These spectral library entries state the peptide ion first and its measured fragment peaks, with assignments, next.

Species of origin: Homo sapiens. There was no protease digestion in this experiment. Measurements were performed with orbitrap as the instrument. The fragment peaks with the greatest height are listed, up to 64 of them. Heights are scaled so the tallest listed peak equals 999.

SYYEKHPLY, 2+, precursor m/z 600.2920
84.04/86 "imm E-H2O"
84.08/296 "imm K-NH3"
86.10/170 "imm L/I"
87.06/70
91.05/28
101.07/31
102.06/43 "imm E"
110.07/307 "imm H"
112.09/25
115.09/38
120.08/77
129.10/346
131.08/32
136.08/830 "imm Y"
159.08/57
165.05/120
171.11/69
178.09/34
182.08/395 "y1"
183.15/194 "int(PL-CO)"
199.11/29
207.11/40
211.14/163 "int(PL)"
218.03/77
223.11/999 "a2"
231.12/225
235.12/25 "int(HP)"
240.13/41
251.10/177 "b2"
265.12/41 "int(YE-CO)"
283.13/107
293.11/58 "int(YE)"
295.17/48 "y2"
322.14/89
348.20/24
357.18/39
369.26/116
377.19/49 "int(EKH-H2O)"
392.22/162 "y3"
395.20/34 "int(EKH)"
421.21/24 "int(YEK)"
475.24/52 "y7++"
495.75/38
511.27/68 "y4-H2O"
529.28/59 "y4"
538.25/31
540.26/295
558.27/64 "int(YEKH)"
635.33/31
655.31/28
657.37/67 "y5"
663.32/450
677.41/102
740.40/62
752.34/47
768.40/72 "y6-H2O"
786.41/58 "y6"
790.35/395 "b6-H2O"
817.39/73
833.42/55
861.41/110
918.44/208
949.47/138 "y7"
1200.58/124
Confidence in the match: almost certain

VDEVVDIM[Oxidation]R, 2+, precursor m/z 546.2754
84.04/110 "imm E-H2O"
84.08/513
86.10/656 "imm L/I"
87.06/76
88.04/74 "imm D"
99.06/32
101.07/46
102.06/165 "imm E"
110.07/456
120.08/152
126.09/33
129.10/999
136.08/705
143.12/40
145.06/26
159.08/34
165.05/130
166.09/40
169.10/106
173.13/42
175.12/42 "y1"
182.08/217
183.11/76
187.11/235 "a2"
187.14/34
192.08/33
201.12/111
215.10/594 "b2"
217.08/88
226.12/35
226.16/29
229.12/29
237.13/38
245.08/199
259.12/36
278.64/27
316.15/64 "a3"
319.14/29
326.14/29 "b3-H2O"
344.15/433 "b3"
369.26/58
371.24/165 "y3-CH4SO"
397.21/38
429.23/38
435.24/155 "y3"
441.28/27
443.22/117 "b4"
449.22/29
486.26/206
488.79/59
517.28/59
548.28/97
550.26/311 "y4"
585.34/557 "y5-CH4SO"
649.33/495 "y5"
684.40/258 "y6-CH4SO"
729.36/226
748.40/220 "y6"
813.44/174
814.46/52
877.45/56 "y7"
928.47/266 "y8-CH4SO"
992.47/106 "y8"
1012.13/40
Confidence in the match: almost certain

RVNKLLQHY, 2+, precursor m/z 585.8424
81.91/14
84.05/72 "imm Q-NH3"
84.08/256 "imm K-NH3"
86.10/255 "imm L/I"
87.06/18 "imm N"
88.04/17
101.07/62 "imm Q"
102.06/15
103.37/18
110.07/816 "imm H"
112.09/39 "imm R-NH3"
120.08/55
129.10/261
136.08/219 "imm Y"
138.07/88
146.04/21
152.40/16
156.08/192
157.11/29
165.05/62
180.07/23
182.08/131 "y1"
195.11/17
218.87/46
221.10/19
248.11/31
249.10/103
273.13/57
301.13/189 "y2-H2O"
304.39/24
305.05/19
319.14/983 "y2"
370.22/31 "b3"
429.19/76 "y3-H2O"
430.17/168 "y3-NH3"
447.20/33 "y3"
481.81/46
495.80/54
498.31/71 "b4"
560.29/28 "y4"
583.41/31 "a5"
593.39/29 "b5-H2O"
609.34/25
611.40/159 "b5"
696.49/146 "a6"
708.47/32
722.42/25
724.48/338 "b6"
741.51/143
761.34/36
773.39/27
824.54/264 "a7"
832.42/24
835.52/123 "b7-NH3"
852.55/999 "b7"
888.41/59
944.58/169
961.60/546 "a8"
972.58/191 "b8-NH3"
988.74/28
989.61/623 "b8"
1007.61/336
1153.64/171
1170.68/904 "precursor"
Confidence in the match: almost certain

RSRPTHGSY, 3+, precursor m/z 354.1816
74.06/25 "imm T"
84.08/272
86.10/193
91.06/125
99.06/31
110.07/255 "imm H"
115.09/17
119.05/42
129.10/512
136.08/999 "imm Y"
145.06/39 "int(GS)"
145.10/70
147.11/15
165.06/364
166.05/26
173.09/85
182.08/649 "y1"
185.17/77
188.07/19
200.63/18 "b3++"
205.10/18
219.13/20
223.11/65
230.15/37
237.09/34
239.15/16
240.14/19
242.19/33
251.10/20 "y2-H2O"
255.48/18
269.11/140 "y2"
284.49/16
285.01/247
299.68/16 "b5++"
308.13/21 "y3-H2O"
332.20/20
346.19/21
365.19/16
370.25/19
373.08/28
383.22/21 "b3-NH3"
388.21/28 "b7-NH3++"
405.72/19
417.23/37
425.23/17
425.75/79
466.23/63
581.32/56 "b5-NH3"
594.33/78
704.38/16
705.36/77
707.42/257
722.39/83
735.40/301 "b6"
747.41/37
764.43/88 "a7"
792.43/250 "b7"
833.45/68
834.43/137
851.46/437 "a8"
861.45/243 "b8-H2O"
879.46/295 "b8"
897.47/62
963.57/156
Confidence in the match: almost certain

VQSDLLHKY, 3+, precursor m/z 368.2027
84.05/144 "imm Q-NH3"
84.08/139 "imm K-NH3"
84.18/14
86.10/999 "imm L/I"
88.04/33 "imm D"
101.07/116 "imm Q"
102.07/13
110.07/448 "imm H"
117.10/309
126.05/18
129.10/355
136.08/390 "imm Y"
157.06/62
165.05/50
171.08/47
175.07/57 "int(SD-CO)"
182.08/125 "y1"
194.08/45
198.09/11 "int(QS-H2O)"
199.07/22
199.18/30
201.12/24
203.07/53 "int(SD)"
211.11/98 "b2-NH3"
216.10/22 "int(QS)"
218.25/104
223.16/21 "int(LH-CO)"
228.14/71 "b2"
234.12/16
248.15/25
251.15/177 "int(LH)"
266.16/345 "int(HK)"
284.17/10
293.15/27 "y2-NH3"
310.18/408 "y2"
313.11/16
314.10/15
316.15/44 "int(SDL)"
364.23/43 "int(LLH)"
379.24/52
399.19/81
426.19/37
427.18/61
438.23/14 "y7++"
447.24/377 "y3"
447.35/14
479.25/19
492.32/11
493.26/13 "y8-H2O++"
539.28/57
560.32/170 "y4"
673.41/46 "y5"
676.34/21
677.33/18
694.38/13
704.11/13
712.40/13
788.43/13 "y6"
805.42/18
823.44/20
986.49/72 "y8-NH3"
1102.59/238 "precursor"
Confidence in the match: almost certain